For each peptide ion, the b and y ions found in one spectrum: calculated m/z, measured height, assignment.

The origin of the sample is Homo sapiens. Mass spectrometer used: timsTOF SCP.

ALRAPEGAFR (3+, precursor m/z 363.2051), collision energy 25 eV
m=341.230;h=100 (b3)
m=450.246;h=85 (y4)
m=747.378;h=80 (y7)
m=412.267;h=68 (b4)
m=452.243;h=60 (y8(2+))
m=676.341;h=54 (y6)
m=579.289;h=39 (y5)

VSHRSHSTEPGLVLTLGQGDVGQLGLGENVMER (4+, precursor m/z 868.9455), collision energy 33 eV
m=474.234;h=100 (y8(2+))
m=1036.530;h=99 (b20(2+))
m=534.270;h=97 (y4)
m=834.377;h=91 (y7)
m=1117.567;h=79 (y10)
m=1178.604;h=78 (b23(2+))
m=511.244;h=77 (b9(2+))
m=801.423;h=67 (b15(2+))
m=1004.483;h=67 (y9)
m=623.316;h=66 (y11(2+))
m=1235.146;h=62 (b24(2+))
m=950.505;h=58 (b18(2+))
m=644.823;h=54 (b12(2+))
m=777.356;h=52 (y6)
m=435.202;h=51 (y3)
m=648.313;h=48 (y5)
m=304.162;h=42 (y2)
m=694.357;h=41 (b13(2+))
m=857.965;h=35 (b16(2+))
m=1114.575;h=33 (b22(2+))
m=947.461;h=25 (y8)
m=559.287;h=17 (y10(2+))
m=651.827;h=8 (y12(2+))

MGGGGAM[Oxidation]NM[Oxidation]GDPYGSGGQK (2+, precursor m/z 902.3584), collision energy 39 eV
m=793.384;h=100 (y8)
m=533.268;h=88 (y6)
m=389.214;h=76 (y4)
m=431.171;h=69 (b6)
m=1011.333;h=67 (b11)
m=1226.511;h=66 (y12)
m=332.193;h=65 (y3)
m=1112.468;h=62 (y11)
m=1373.546;h=57 (y13)
m=896.306;h=55 (b10)
m=839.284;h=52 (b9)
m=908.411;h=51 (y9)
m=692.249;h=39 (b8)
m=965.432;h=35 (y10)
m=578.206;h=34 (b7)
m=696.331;h=30 (y7)